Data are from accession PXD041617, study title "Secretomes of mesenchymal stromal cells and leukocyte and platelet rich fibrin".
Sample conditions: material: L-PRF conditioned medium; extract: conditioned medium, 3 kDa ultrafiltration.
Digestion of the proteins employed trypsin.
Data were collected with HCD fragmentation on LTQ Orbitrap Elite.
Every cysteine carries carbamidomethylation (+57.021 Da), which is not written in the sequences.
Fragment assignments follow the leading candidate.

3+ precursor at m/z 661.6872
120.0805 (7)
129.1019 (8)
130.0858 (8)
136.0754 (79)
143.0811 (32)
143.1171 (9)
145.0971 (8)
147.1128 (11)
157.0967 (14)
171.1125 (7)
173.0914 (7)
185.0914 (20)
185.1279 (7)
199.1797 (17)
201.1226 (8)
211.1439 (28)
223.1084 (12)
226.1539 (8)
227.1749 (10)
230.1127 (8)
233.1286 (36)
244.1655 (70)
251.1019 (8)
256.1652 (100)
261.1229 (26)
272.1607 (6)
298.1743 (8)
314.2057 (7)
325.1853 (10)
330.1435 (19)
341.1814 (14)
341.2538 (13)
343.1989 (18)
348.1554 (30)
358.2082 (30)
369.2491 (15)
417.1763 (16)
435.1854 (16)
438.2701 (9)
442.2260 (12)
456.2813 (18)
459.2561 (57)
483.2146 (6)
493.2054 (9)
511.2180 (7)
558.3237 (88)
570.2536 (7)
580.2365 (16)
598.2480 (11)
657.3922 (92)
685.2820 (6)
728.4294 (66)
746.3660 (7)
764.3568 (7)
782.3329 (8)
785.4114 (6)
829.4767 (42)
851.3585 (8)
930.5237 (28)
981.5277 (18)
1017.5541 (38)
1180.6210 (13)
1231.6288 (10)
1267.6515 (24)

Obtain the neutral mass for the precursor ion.
A neutral mass of 1982.040 Da follows from (m/z − 1.00728) × 3.

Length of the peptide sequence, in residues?
Residues: 19.

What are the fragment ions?
129.1019 -> y1-H2O, 130.0858 -> y1-NH3, 136.0754 -> Imm-Y, 143.0811 -> b2, 143.1171 -> int AV-CO, 145.0971 -> int TA-CO, 147.1128 -> y1, 157.0967 -> int SP-CO, 171.1125 -> int AV, 173.0914 -> int TA, 185.0914 -> int SP, 185.1279 -> int AL, 199.1797 -> int LL-CO, 201.1226 -> int LS, 223.1084 -> int YS-CO, 226.1539 -> y2-H2O, 227.1749 -> int LL, 233.1286 -> int PY-CO, 244.1655 -> y2, 251.1019 -> int YS, 256.1652 -> b3, 261.1229 -> int PY, 272.1607 -> int TAV, 298.1743 -> int LSP, 314.2057 -> int LLS, 330.1435 -> int SPY-H2O, 341.1814 -> y3-NH3, 341.2538 -> a4, 348.1554 -> int SPY, 358.2082 -> y3, 369.2491 -> b4, 435.1854 -> int SPYS, 438.2701 -> b5-H2O, 442.2260 -> y4-NH3, 456.2813 -> b5, 459.2561 -> y4, 511.2180 -> int PYSY, 558.3237 -> y5, 598.2480 -> int PYSYS, 657.3922 -> y6, 728.4294 -> y7, 785.4114 -> b8-H2O, 829.4767 -> y8, 930.5237 -> y9, 1017.5541 -> y10, 1180.6210 -> y11, 1267.6515 -> y12

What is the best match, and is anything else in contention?
AALLSPYSYSTTAVVTNPK (99%)

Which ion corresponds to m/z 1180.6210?
Ion y11 is the peak at m/z 1180.6210: the last 11 residues (YSTTAVVTNPK), charge 1+.

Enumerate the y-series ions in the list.
y1, y2, y3, y4, y5, y6, y7, y8, y9, y10, y11 and y12.

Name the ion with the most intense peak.
m/z 256.1652 represents b3, namely the first 3 residues (AAL), charge 1+.

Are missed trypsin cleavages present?
It has none.